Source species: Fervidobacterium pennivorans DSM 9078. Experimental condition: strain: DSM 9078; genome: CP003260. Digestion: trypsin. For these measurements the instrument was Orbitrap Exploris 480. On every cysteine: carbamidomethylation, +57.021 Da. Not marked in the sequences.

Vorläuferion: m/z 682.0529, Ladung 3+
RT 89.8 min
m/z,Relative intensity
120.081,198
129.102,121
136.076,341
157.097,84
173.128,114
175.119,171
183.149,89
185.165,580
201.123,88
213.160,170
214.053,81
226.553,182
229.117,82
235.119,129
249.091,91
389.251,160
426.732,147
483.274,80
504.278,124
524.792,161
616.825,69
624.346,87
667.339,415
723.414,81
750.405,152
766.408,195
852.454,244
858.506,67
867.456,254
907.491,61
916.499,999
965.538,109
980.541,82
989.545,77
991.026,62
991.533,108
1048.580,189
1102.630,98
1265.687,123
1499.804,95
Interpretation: LVPGDRVVVELTVYDLTR (80%); else LVPGDRVVEVLTVYDLTR (10%)
The order of two neighbouring residues is in doubt.
Precursor neutral mass: 2043.137 Da
Peak identities under the best match: 916.499: y_16++, 185.165: a_2, 667.339: y_5, 136.076: imm Y, 867.456: y_7, 766.408: y_6, 175.119: y_1, 213.160: b_2, 389.251: y_3, 504.278: y_4, 173.128: internal TV-CO, 201.123: internal TV, 624.346: internal PGDRVV, 229.117: internal VE, 980.541: y_8, 907.491: y_16-H2O++